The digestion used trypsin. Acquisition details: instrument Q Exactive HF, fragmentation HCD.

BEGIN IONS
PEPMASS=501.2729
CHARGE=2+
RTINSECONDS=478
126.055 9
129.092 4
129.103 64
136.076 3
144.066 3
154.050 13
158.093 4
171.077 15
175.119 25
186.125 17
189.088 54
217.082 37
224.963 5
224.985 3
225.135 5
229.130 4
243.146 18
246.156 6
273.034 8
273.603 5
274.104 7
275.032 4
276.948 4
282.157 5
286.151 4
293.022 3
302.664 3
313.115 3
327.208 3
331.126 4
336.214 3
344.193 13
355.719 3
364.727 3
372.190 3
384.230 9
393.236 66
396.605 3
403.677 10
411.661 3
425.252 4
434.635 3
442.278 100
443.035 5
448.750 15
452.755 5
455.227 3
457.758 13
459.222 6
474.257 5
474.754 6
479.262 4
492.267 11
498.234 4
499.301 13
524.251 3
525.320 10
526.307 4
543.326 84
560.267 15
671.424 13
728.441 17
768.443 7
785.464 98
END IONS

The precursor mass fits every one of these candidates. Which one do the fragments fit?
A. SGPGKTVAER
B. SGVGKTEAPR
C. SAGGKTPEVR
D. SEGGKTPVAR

D fits best.

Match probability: 99%
Peak annotations:
158.093 → y1-NH3
175.119 → y1
186.125 → internal-GK
189.088 → a2
217.082 → b2
229.130 → y2-NH3
243.146 → internal-GGK
246.156 → y2
274.104 → b3
313.115 → b4-H2O
327.208 → y6-H2O++
331.126 → b4
336.214 → y6++
344.193 → internal-GGKT
355.719 → y7-H2O++
364.727 → y7++
372.190 → internal-EGGK
384.230 → y8-H2O++
393.236 → y8++
425.252 → y4-NH3
442.278 → y4
448.750 → y9-H2O++
457.758 → y9++
459.222 → b5
492.267 → precursor-H2O++
525.320 → y5-H2O
543.326 → y5
560.267 → b6
671.424 → y6
728.441 → y7
768.443 → y8-NH3
785.464 → y8